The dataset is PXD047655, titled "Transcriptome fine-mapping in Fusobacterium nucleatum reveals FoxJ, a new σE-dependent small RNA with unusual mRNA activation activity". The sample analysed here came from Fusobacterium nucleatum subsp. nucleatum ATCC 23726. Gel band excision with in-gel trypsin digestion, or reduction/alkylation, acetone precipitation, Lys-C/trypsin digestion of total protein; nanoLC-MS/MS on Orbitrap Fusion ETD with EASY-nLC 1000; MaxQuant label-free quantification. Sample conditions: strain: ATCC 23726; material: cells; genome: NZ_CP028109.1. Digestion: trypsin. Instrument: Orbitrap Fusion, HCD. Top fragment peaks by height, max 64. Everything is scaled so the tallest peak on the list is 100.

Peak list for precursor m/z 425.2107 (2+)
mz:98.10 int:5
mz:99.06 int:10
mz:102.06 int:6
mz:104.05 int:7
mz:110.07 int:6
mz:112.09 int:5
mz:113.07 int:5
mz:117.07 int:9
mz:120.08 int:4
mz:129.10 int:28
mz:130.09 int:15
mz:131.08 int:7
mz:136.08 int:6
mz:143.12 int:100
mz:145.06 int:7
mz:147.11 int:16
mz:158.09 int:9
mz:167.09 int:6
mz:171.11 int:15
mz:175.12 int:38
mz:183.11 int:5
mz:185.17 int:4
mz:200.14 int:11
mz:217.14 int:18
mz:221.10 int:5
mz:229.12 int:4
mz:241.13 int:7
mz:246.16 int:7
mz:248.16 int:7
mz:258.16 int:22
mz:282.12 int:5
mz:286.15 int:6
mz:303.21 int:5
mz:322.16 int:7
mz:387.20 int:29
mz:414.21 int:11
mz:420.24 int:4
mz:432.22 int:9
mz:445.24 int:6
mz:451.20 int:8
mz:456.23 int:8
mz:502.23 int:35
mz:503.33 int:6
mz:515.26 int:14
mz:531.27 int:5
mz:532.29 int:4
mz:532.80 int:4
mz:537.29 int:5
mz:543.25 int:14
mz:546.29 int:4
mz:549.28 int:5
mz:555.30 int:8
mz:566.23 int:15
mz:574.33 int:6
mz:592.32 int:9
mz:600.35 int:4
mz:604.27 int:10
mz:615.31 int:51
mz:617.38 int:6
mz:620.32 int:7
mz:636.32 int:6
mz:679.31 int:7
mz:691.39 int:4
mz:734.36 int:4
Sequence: AVIDEM[Oxidation]R
Estimated confidence: 99%
PTMs: oxidation on M6; Molecular formula: C34H60N10O13S; Calculated mass: 848.4062 Da; Precursor error: +0.8 ppm; Bond coverage: 5 of 6; Organism: Fusobacterium nucleatum; Measured neutral mass: 848.407 Da
Ion assignments:
- immonium E, 102.06
- immonium M, 104.05
- immonium R-NH3, 112.09
- a2, 143.12
- y1-NH3, 158.09
- b2, 171.11
- y1, 175.12
- y2-CH4SO, 258.16
- y2, 322.16
- y3-CH4SO, 387.20
- y3, 451.20
- y4-CH4SO, 502.23
- y4, 566.23
- y5-CH4SO, 615.31
- y5, 679.31